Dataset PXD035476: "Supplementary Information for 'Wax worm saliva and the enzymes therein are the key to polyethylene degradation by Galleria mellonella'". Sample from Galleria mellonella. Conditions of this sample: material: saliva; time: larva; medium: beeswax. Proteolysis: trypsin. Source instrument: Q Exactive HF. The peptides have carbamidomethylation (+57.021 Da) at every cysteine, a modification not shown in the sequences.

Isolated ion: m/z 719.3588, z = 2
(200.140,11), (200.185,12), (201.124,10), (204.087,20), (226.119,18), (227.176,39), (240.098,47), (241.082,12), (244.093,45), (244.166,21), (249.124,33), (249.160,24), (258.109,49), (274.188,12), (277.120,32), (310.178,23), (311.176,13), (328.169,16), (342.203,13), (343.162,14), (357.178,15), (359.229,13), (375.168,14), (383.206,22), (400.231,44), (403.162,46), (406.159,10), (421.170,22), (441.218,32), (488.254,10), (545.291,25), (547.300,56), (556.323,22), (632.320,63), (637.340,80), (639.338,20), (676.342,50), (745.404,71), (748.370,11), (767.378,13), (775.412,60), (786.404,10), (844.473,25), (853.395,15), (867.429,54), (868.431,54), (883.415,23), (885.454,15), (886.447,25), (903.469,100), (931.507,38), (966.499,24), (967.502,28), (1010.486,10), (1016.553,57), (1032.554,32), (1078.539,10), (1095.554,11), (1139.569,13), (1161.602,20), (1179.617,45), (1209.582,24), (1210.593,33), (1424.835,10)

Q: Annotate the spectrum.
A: [(545.291, "y4"), (632.320, "y5 +S"), (745.404, "y6 +I"), (844.473, "y7 +V"), (931.507, "y8 +S"), (1032.554, "y9 +T"), (1161.602, "y10 +E"), (277.120, "b2 +FE"), (406.159, "b3 +E"), (249.124, "a2")]

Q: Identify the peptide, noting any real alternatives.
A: FEETSVISPICR (prob. 99%)